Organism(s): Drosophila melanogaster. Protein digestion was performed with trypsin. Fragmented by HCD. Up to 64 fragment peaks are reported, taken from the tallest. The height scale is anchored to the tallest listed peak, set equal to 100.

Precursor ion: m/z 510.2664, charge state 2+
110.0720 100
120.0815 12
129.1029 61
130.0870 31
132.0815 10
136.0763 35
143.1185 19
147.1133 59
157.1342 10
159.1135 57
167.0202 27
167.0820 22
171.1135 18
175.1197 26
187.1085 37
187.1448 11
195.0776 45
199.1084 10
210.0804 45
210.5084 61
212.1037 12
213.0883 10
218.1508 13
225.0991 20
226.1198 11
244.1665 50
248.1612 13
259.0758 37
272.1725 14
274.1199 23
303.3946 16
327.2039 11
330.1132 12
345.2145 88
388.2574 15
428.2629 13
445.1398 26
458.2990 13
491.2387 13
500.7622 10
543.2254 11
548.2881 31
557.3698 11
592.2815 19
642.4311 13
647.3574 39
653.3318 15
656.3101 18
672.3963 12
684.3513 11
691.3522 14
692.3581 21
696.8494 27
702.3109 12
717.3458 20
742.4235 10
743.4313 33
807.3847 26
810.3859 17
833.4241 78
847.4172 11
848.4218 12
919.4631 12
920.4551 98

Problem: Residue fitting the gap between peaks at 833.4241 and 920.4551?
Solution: The gap equals 87.0310 and corresponds to serine (S), which has a residue mass of 87.0320.

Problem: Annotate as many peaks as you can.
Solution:
* 129.10 = y1-H2O
* 130.09 = y1-NH3
* 147.11 = y1
* 159.11 = a2
* 187.11 = b2
* 218.15 = y2
* 226.12 = b3-H2O
* 388.26 = y4
* 548.29 = y5
* 647.36 = y6
* 833.42 = y8
* 920.46 = y9

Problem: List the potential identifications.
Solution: VSGEVC[+57.0215]GLAK [99%]

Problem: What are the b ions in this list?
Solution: b2.